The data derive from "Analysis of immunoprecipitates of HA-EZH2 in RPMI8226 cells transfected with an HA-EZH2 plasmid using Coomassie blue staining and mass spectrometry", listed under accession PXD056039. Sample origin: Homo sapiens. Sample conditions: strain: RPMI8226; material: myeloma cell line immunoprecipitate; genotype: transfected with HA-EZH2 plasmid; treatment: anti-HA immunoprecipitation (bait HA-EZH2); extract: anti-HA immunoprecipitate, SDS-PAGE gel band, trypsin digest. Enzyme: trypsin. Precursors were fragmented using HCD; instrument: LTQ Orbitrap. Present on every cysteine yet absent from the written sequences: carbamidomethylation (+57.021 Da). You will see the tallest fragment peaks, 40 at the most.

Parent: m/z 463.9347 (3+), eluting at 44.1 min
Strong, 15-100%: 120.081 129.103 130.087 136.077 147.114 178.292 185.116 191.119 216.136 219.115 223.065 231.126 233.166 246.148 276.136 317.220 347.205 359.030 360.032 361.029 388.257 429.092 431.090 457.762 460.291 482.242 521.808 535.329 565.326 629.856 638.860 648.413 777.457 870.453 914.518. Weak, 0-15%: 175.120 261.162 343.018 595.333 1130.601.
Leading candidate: LFSKHELFAGIK - 99%
PTMs: none | Theoretical neutral mass: 1388.7816 Da | Precursor mass error: +0.5 ppm | Explained intensity: 68% | Bonds covered: 11 of 11 | Protein match: Phenylalanine--tRNA ligase, mitochondrial (FARS2, O95363) | Protein positions: 199-210 | Stretches of unproven order: none
Interpreted peaks:
mz,ion
120.081,imm F
129.103,y1-H2O
130.087,y1-NH3
147.114,y1
191.119,int(FA-CO)
216.136,int(SK)
219.115,int(FA)
233.166,a2
261.162,b2
276.136,int(FAG)
317.220,y3
388.257,y4
457.762,y8++
482.242,int(SKHE)
521.808,y9++
535.329,y5
565.326,y10++
595.333,b5-H2O
629.856,y11-H2O++
638.860,y11++
648.413,y6
777.457,y7
914.518,y8
1130.601,b10